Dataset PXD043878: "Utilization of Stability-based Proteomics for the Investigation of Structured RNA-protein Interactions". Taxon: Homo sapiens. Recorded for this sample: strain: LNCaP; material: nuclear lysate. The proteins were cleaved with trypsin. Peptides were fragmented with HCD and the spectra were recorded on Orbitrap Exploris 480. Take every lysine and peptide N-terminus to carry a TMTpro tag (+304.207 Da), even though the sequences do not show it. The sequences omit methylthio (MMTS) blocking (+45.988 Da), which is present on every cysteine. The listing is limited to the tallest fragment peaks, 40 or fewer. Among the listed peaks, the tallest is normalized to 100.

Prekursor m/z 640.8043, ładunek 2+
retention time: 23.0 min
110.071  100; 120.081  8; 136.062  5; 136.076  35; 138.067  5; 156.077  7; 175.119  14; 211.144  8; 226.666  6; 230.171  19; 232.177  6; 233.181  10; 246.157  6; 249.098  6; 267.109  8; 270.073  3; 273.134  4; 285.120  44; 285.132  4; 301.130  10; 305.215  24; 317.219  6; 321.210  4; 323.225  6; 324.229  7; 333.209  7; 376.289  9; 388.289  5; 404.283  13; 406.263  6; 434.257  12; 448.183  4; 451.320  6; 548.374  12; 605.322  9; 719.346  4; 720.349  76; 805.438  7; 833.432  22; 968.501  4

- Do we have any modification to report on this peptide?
  No.

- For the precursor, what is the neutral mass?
  In daltons, 1279.594, from (m/z − 1.00728) × 2.

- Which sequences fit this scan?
  #1 EGNDLYHE - high

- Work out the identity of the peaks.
  285.120 -> y2, 448.183 -> y3, 434.257 -> b1, 605.322 -> b3, 720.349 -> b4, 833.432 -> b5, 267.109 -> y2-H2O, 406.263 -> a1, 805.438 -> a5, 273.134 -> int. YH-CO, 301.130 -> int. YH, 110.071 -> Imm-H, 136.076 -> Imm-Y, 305.215 -> whole tag

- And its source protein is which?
  ATP synthase F(1) complex subunit beta, mitochondrial (ATP5F1B, P06576), residues 242 to 249.

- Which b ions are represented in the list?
  b1, b3, b4 and b5.

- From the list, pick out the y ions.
  y2 and y3.

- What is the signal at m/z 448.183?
  What appears at m/z 448.183 is y3, namely the last 3 residues (YHE), charge 1+.